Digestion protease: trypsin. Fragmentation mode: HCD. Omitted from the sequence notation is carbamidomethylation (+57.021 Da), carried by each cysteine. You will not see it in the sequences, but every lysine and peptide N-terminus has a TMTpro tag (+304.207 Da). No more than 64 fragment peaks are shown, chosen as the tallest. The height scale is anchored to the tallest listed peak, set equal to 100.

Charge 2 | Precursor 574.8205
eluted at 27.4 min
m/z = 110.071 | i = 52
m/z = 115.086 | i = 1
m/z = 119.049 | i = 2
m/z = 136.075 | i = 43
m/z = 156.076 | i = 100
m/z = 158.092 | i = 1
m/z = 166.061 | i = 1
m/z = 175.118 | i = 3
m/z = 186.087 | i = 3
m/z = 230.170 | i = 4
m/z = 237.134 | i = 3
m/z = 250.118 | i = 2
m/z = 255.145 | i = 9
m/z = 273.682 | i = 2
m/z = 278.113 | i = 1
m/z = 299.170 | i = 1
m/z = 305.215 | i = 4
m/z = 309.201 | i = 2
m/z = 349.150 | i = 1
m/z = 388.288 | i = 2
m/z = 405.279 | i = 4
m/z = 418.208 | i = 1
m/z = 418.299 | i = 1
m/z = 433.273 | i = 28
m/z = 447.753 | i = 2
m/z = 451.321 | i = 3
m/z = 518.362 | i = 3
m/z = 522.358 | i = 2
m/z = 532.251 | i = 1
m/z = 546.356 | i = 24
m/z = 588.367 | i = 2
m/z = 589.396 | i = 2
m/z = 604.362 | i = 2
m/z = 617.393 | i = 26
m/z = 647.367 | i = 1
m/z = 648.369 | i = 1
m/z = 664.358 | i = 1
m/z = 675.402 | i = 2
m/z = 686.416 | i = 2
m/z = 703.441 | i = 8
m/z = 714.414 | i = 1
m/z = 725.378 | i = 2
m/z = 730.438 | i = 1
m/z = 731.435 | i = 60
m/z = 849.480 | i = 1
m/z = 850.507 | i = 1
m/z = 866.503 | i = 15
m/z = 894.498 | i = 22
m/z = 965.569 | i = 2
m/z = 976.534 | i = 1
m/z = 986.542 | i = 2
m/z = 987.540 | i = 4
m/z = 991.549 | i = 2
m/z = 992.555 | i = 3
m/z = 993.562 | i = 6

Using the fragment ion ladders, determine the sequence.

The precursor's neutral mass is 1147.626 Da, given m/z 574.8205 and charge 2+.

For the y series, read from the C-terminus and start from water plus a proton (19.018):
y1 156.076: +137.058 = H
y2 255.145: +99.069 = V
y3 418.208: +163.063 = Y
y4 532.251: +114.043 = N
Difference between MH+ and the last y ion: 616.38 = an unread stretch

Start at 1.007 (a proton) and follow the b series from the N-terminus:
b1 433.273: +432.266 = Q with the terminal +304.21
b2 546.356: +113.083 = L/I
b3 617.393: +71.037 = A
b4 731.435: +114.042 = N
b5 894.498: +163.063 = Y
b6 993.562: +99.064 = V
Remaining mass between the last b ion and MH+ - H2O: 137.06 = H

The matched sequence, QLANYVH, has a theoretical mass of 1147.631 Da. The masses do not tell L from I, so that choice is not read from the ladders.

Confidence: 0.99
Fragment annotation: y1 at 156.076, y2 at 255.145, y3 at 418.208, y4 at 532.251, b1 at 433.273, b2 at 546.356, b3 at 617.393, b4 at 731.435, b5 at 894.498, b6 at 993.562, y2-H2O at 237.134, b4-NH3 at 714.414, b6-NH3 at 976.534, a1 at 405.279, a2 at 518.362, a3 at 589.396, a4 at 703.441, a5 at 866.503, a6 at 965.569, AN-CO internal at 158.092, AN internal at 186.087, NY-CO internal at 250.118, NY internal at 278.113, LAN internal at 299.170, ANY internal at 349.150, imm H at 110.071, imm Y at 136.075, intact tag at 305.215